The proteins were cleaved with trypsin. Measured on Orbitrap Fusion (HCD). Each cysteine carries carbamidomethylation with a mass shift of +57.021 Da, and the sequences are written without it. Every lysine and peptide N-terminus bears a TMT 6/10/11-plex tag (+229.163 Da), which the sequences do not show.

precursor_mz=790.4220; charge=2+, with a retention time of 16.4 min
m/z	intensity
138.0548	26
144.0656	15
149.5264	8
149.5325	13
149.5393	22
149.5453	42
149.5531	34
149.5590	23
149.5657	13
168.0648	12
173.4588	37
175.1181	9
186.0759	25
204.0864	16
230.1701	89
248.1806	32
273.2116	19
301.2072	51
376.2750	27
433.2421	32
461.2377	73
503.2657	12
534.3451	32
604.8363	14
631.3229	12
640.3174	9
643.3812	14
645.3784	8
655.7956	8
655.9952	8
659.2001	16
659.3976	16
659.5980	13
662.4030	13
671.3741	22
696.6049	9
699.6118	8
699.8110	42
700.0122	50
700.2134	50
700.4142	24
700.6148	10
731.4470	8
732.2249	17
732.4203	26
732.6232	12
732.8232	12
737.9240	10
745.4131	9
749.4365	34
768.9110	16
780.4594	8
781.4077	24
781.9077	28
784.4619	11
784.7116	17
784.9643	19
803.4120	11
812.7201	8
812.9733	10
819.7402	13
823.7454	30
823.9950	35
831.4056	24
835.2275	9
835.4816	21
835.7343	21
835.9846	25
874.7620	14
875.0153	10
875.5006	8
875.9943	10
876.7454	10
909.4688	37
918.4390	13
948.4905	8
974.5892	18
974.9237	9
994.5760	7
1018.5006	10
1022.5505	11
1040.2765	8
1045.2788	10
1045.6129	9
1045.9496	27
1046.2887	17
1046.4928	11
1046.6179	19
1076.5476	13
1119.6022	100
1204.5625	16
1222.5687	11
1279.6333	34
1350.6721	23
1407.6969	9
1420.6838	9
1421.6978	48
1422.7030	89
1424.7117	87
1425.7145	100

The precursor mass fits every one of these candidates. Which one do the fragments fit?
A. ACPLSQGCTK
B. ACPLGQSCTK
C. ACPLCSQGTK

Option C, ACPLCSQGTK. Compare the matched b and y ions: 10 for A, 10 for B and 16 for C.

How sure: 99%
What each peak is:
230.1701 → intact tag
273.2116 → a1
301.2072 → b1
376.2750 → y1
433.2421 → a2
461.2377 → b2
503.2657 → y7-NH3²⁺
534.3451 → y3
640.3174 → y9²⁺
643.3812 → a4
645.3784 → y4-NH3
662.4030 → y4
671.3741 → b4
749.4365 → y5
781.4077 → prec-H2O²⁺
781.9077 → prec-NH3²⁺
803.4120 → a5
831.4056 → b5
909.4688 → y6
918.4390 → b6
1018.5006 → a7
1022.5505 → y7
1046.4928 → b7
1119.6022 → y8
1204.5625 → b9
1279.6333 → y9